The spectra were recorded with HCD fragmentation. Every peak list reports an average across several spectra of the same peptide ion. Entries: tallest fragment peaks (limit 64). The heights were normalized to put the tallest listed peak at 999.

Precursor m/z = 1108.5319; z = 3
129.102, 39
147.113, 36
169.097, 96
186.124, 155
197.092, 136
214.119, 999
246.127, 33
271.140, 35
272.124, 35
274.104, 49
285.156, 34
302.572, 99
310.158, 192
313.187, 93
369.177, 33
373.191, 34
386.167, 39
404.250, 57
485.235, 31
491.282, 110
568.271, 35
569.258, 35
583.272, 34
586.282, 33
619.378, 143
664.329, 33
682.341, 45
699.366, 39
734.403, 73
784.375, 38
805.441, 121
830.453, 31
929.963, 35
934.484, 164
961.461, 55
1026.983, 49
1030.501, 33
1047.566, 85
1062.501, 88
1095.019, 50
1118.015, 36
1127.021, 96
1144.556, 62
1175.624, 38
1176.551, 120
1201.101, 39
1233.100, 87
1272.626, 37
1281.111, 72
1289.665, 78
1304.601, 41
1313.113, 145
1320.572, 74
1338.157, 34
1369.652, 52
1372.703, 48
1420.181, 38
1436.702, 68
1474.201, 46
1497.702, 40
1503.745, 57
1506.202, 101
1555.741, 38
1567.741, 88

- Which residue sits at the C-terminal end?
  Lysine, written K.

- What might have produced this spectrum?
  {"VNVGDTLC[+57.0215]IVEAMK[+226.0776]MM[+15.9949]NQIEADKSGTVK": 0.90, "VNVGDTLC[+57.0215]IVEAMK[+226.0776]M[+15.9949]MNQIEADKSGTVK": 0.10}

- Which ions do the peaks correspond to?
  214.12 -> b2, 934.48 -> y9, 186.12 -> a2, 1313.11 -> y21^2+, 619.38 -> y6, 197.09 -> b2-NH3, 805.44 -> y8, 1176.55 -> y19^2+, 491.28 -> y5, 1506.20 -> y25^2+, 1127.02 -> y18^2+, 313.19 -> b3, 1062.50 -> y17^2+, 1567.74 -> y14, 1233.10 -> y20^2+, 1047.57 -> y10, 1289.67 -> y12, 734.40 -> y7, 1281.11 -> y21-CH4SO^2+, 1436.70 -> y13, 1144.56 -> y19-CH4SO^2+, 404.25 -> y4, 1503.75 -> y14-CH4SO, 961.46 -> y15^2+, 1369.65 -> y22^2+, 1095.02 -> y18-CH4SO^2+, 274.10 -> int. GDT, 1026.98 -> y16^2+, 1372.70 -> y13-CH4SO, 1474.20 -> y25-CH4SO^2+, 682.34 -> b7-NH3, 1304.60 -> y21-NH3^2+, 1497.70 -> y25-NH3^2+, 386.17 -> int. NVGD, 1201.10 -> y20-CH4SO^2+, 699.37 -> b7, 129.10 -> y1-H2O, 1420.18 -> y23^2+, 784.38 -> y14^2+, 1175.62 -> y11, 1555.74 -> y26^2+, 147.11 -> y1, 1118.02 -> y18-H2O^2+, 271.14 -> int. NVG, 272.12 -> int. VGD, 568.27 -> b6-H2O, 569.26 -> b6-NH3, 373.19 -> int. C[+57.0215]IV, 586.28 -> b6, 1030.50 -> y17-CH4SO^2+, 485.24 -> b5

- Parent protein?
  Biotin carboxyl carrier protein of acetyl-CoA carboxylase (accB, P0ABD8), residues 109 to 136.